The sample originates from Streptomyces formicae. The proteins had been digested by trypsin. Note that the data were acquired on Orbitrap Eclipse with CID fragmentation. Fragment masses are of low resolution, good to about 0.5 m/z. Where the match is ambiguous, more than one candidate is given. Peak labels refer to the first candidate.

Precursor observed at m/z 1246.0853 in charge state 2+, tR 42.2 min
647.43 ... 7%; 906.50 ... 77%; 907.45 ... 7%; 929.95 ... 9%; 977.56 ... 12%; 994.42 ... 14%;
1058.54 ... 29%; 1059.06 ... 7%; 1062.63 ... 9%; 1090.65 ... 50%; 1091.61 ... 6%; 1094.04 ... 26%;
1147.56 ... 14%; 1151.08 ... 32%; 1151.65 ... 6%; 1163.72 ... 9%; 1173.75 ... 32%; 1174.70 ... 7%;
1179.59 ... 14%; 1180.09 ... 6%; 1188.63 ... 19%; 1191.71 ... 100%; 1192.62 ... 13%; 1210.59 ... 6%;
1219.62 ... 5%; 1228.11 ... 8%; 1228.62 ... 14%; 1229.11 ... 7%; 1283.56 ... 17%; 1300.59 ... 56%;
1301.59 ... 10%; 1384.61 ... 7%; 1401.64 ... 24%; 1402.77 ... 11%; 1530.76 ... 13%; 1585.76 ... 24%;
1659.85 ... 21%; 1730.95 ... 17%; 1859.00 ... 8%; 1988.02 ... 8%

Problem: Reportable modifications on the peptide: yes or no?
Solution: Yes; a TMTpro tag on the N-terminus.

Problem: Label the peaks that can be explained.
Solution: 647.43 -> b3 | 906.50 -> b6 | 907.45 -> b6 M+1 | 929.95 -> b15++ | 977.56 -> b7 | 1058.54 -> b17++ | 1062.63 -> a8 | 1090.65 -> b8 | 1091.61 -> b8 M+1 | 1094.04 -> b18++ | 1151.08 -> b19++ | 1163.72 -> a9 | 1173.75 -> b9-H2O | 1179.59 -> b20++ | 1191.71 -> b9 | 1192.62 -> b9 M+1 | 1283.56 -> y12-NH3 | 1300.59 -> y12 | 1301.59 -> y12 M+1 | 1384.61 -> y13-NH3 | 1401.64 -> y13 | 1530.76 -> b12 | 1585.76 -> y15 | 1659.85 -> b13 | 1730.95 -> b14 | 1859.00 -> b15 | 1988.02 -> b16

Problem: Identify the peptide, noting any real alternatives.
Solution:
  [TMTpro]-RGESGDALTPNQEAQEQANGD (prob. 99%)

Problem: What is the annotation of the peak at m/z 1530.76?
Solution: Assignment for m/z 1530.76: b12, i.e. the first 12 residues (RGESGDALTPNQ), charge 1+.

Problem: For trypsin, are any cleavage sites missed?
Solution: Yes, 1: after R1.

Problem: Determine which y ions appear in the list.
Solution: y12, y13 and y15.